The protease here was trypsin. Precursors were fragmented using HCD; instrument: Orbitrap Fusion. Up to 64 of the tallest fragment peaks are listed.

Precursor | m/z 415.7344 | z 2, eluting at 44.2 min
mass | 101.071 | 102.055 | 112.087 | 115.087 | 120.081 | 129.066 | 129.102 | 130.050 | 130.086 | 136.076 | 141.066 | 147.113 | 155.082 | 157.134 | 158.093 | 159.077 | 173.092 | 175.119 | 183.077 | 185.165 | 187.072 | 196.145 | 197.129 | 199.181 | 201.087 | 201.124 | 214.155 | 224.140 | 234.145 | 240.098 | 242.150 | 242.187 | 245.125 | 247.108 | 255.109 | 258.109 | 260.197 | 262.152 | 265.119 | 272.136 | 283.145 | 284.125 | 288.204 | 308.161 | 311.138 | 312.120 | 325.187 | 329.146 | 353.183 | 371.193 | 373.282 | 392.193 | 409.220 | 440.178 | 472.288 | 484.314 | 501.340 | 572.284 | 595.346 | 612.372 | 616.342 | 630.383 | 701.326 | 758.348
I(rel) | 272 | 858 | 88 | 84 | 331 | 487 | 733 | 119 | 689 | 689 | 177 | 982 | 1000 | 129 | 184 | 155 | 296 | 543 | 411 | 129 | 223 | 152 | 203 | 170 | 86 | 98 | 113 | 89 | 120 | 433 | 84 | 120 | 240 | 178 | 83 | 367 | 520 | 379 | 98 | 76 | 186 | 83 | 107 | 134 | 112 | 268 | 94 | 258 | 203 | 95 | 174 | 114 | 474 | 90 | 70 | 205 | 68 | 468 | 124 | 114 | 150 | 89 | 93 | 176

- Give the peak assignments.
  101.071 (immonium Q), 102.055 (a1+), 129.102 (y1-H2O+), 130.086 (y1-NH3+), 147.113 (y1+), 173.092 (a2+), 183.077 (b2-H2O+), 201.087 (b2+), 242.187 (y2-H2O+), 260.197 (y2+), 311.138 (int(AEQ-H2O)), 312.120 (b3-H2O+), 329.146 (int(AEQ)), 353.183 (int(EQL-H2O)), 371.193 (int(EQL)), 373.282 (y3+), 440.178 (b4-H2O+), 484.314 (y4-NH3+), 501.340 (y4+), 612.372 (y5-H2O+), 630.383 (y5+)

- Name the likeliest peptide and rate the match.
  EAEQLLK, confident, 99%
Probably mixed in: AGEYFSR/2 at m/z 415.20, with 129.066 (b2+), 175.119 (y1+), 258.109 (b3+), 262.152 (y2+), 409.220 (y3+), 572.284 (y4+), 701.326 (y5+), 758.348 (y6+)